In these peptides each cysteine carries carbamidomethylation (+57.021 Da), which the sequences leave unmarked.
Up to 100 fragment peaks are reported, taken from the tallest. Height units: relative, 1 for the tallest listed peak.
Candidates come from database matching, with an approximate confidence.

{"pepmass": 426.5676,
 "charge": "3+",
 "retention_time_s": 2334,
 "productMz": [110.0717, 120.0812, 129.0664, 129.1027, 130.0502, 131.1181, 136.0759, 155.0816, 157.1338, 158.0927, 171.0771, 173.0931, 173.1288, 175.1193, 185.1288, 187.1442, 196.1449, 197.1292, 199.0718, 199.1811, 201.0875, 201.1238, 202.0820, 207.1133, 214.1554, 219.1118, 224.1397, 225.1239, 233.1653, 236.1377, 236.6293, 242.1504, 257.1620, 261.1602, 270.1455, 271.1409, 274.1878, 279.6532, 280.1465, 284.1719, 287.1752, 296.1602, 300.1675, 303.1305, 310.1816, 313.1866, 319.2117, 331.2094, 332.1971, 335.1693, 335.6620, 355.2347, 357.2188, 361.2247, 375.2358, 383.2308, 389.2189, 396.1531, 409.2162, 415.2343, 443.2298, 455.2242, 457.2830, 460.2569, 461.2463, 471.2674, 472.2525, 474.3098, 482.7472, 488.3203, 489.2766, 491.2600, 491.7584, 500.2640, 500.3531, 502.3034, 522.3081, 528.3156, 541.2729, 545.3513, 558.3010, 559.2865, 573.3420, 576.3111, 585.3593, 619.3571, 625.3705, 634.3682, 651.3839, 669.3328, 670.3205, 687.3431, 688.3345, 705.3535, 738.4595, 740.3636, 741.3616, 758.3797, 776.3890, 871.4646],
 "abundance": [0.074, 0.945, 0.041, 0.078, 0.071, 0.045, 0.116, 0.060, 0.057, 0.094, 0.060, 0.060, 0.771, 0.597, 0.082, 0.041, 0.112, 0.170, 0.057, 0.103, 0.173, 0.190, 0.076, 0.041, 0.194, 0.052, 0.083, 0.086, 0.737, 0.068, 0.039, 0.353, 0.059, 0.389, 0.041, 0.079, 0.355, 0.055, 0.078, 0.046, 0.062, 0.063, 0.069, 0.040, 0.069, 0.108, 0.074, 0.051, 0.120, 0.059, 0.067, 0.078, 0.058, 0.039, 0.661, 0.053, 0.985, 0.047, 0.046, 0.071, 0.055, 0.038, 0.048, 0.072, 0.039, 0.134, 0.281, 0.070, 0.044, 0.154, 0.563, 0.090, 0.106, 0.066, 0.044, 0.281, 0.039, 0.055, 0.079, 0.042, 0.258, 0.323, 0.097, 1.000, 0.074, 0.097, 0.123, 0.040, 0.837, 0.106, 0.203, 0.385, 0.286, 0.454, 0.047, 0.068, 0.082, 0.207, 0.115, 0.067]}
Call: FLQLAESNTVR [99%]
Bond coverage: 9 of 10
Species: Homo sapiens
Precursor neutral mass: 1276.681 Da
Annotated peaks:
- y5, 576.3111
- b3, 389.2189
- imm. F, 120.0812
- int(TV-CO), 173.1288
- a2, 233.1653
- y3, 375.2358
- y1, 175.1193
- y4, 489.2766
- y6, 705.3535
- b2, 261.1602
- y6-H2O, 687.3431
- y2, 274.1878
- int(LQ), 242.1504
- y5-NH3, 559.2865
- y4-NH3, 472.2525
- b4, 502.3034
- y5-H2O, 558.3010
- y7-H2O, 758.3797
- int(LQ-CO), 214.1554
- int(TV), 201.1238
- int(AE), 201.0875
- y4-H2O, 471.2674
- y7, 776.3890
- int(QLA), 313.1866
- b5, 573.3420
- y1-NH3, 158.0927
- int(LA), 185.1288
- y5-NH3^2+, 280.1465
- int(LQL), 355.2347
- int(SN), 202.0820
- a4, 474.3098
- y4-H2O^2+, 236.1377
- y8-H2O, 871.4646
- y9-H2O^2+, 500.2640
- int(AE-CO), 173.0931
- y2-NH3, 257.1620
- int(LA-CO), 157.1338
- y5-H2O^2+, 279.6532
- int(SNT), 303.1305
- y4-NH3^2+, 236.6293
- a3, 361.2247

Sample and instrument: This sample is of Homo sapiens origin. The peptides come from proteins digested with trypsin. The technique used to fragment the peptides was HCD.